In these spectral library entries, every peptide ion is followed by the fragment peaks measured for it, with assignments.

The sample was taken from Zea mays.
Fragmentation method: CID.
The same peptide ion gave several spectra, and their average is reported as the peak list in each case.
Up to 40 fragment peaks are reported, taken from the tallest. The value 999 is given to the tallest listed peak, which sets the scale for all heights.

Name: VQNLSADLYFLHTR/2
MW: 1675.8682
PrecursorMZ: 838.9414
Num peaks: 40
276.162 240 y2+
340.164 172
342.169 530 b3+
374.205 141
397.205 160
409.240 142
413.222 206 y3+
426.135 135
427.262 213 a4+
436.221 149
455.254 339 b4+
526.303 204 y4+
613.318 227 b6+
662.336 146
669.350 156
673.368 999 y5+
708.847 140
725.871 367
728.348 148 b7+
773.376 136
780.405 204 y13-H2O++
781.386 442
789.897 300
794.883 272
821.914 324
829.909 362 prec-H2O++
830.932 137
836.426 754 y6+
845.673 142
949.460 201
949.505 204 y7+
951.538 226
1048.526 137
1064.531 361 y8+
1135.579 259 y9+
1222.604 833 y10+
1223.613 957 y10+ isotope
1224.481 142
1449.772 140
1451.748 136
P(correct): 99%

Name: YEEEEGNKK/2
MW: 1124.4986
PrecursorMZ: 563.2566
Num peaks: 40
265.111 236 a2+
275.199 45 y2+
293.109 249 b2+
295.100 45
372.213 68 y3-NH3+
373.225 43
388.133 52 int EEE
408.688 53 y7-NH3++
422.153 57 b3+
423.150 45
428.711 53
446.261 108 y4+
447.212 50
447.272 54 y4+ isotope
472.711 69 y8-H2O++
473.212 162 y8-NH3++
481.720 131 y8++
482.215 75 y8++ isotope
545.242 81
554.265 43
554.732 224 prec-NH3++
555.250 46
555.743 94
575.302 258 y5+
616.281 55
652.235 74 a5+
680.229 74 b5+
687.280 52
689.271 46
704.347 600 y6+
705.293 48
706.345 72
740.355 58
817.368 64
833.384 999 y7+
834.338 45
882.230 57
944.421 145 y8-H2O+
962.428 443 y8+
998.383 45
P(correct): 99%